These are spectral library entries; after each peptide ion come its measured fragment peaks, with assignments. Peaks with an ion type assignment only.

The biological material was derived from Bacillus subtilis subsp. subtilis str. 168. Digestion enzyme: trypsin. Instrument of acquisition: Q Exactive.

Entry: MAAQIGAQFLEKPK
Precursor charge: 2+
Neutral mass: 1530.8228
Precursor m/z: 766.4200
> mz=101.071 int=113 [imm(Q)]
> mz=104.053 int=88 [imm(M)]
> mz=120.082 int=61 [imm(F)]
> mz=129.103 int=188 [y1-H2O+]
> mz=147.113 int=59 [y1+]
> mz=175.090 int=222 [a2+]
> mz=200.103 int=264 [int AQ]
> mz=203.086 int=518 [b2+]
> mz=242.149 int=56 [int QI]
> mz=244.167 int=412 [y2+]
> mz=257.124 int=102 [int GAQ]
> mz=271.139 int=142 [int AAQ]
> mz=274.122 int=244 [b3+]
> mz=313.187 int=93 [int AQI]
> mz=372.260 int=166 [y3+]
> mz=402.183 int=339 [b4+]
> mz=501.311 int=116 [y4+]
> mz=614.388 int=73 [y5+]
> mz=889.508 int=104 [y7+]
> mz=1017.576 int=1000 [y9+]
> mz=1130.655 int=395 [y10+]
Assignment confidence: 99%

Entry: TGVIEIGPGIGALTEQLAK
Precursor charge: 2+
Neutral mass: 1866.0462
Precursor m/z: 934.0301
> mz=147.113 int=109 [y1+]
> mz=218.148 int=74 [y2+]
> mz=240.133 int=73 [b3-H2O+]
> mz=243.134 int=243 [int IE]
> mz=258.145 int=929 [b3+]
> mz=331.233 int=73 [y3+]
> mz=343.235 int=124 [a4+]
> mz=371.230 int=256 [b4+]
> mz=472.278 int=181 [a5+]
> mz=482.262 int=174 [b5-H2O+]
> mz=500.273 int=731 [b5+]
> mz=613.361 int=133 [b6+]
> mz=930.519 int=557 [y9+]
> mz=1197.668 int=741 [y12+]
> mz=1254.705 int=1000 [y13+]
> mz=1367.781 int=371 [y14+]
> mz=1496.833 int=97 [y15+]
Assignment confidence: 99%

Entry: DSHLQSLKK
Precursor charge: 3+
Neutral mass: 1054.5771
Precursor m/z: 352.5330
> mz=101.072 int=57 [imm(Q)]
> mz=110.072 int=946 [imm(H)]
> mz=129.102 int=1000 [y1-H2O+]
> mz=130.086 int=292 [y1-NH3+]
> mz=147.113 int=300 [y1+]
> mz=175.072 int=137 [a2+]
> mz=275.208 int=140 [y2+]
> mz=322.113 int=113 [b3-H2O+]
> mz=338.182 int=36 [int SHL]
> mz=340.124 int=145 [b3+]
> mz=388.293 int=39 [y3+]
> mz=446.239 int=34 [b8-H2O++]
> mz=453.208 int=60 [b4+]
> mz=475.324 int=121 [y4+]
> mz=586.353 int=50 [y5-NH3+]
> mz=716.465 int=31 [y6+]
Assignment confidence: 99%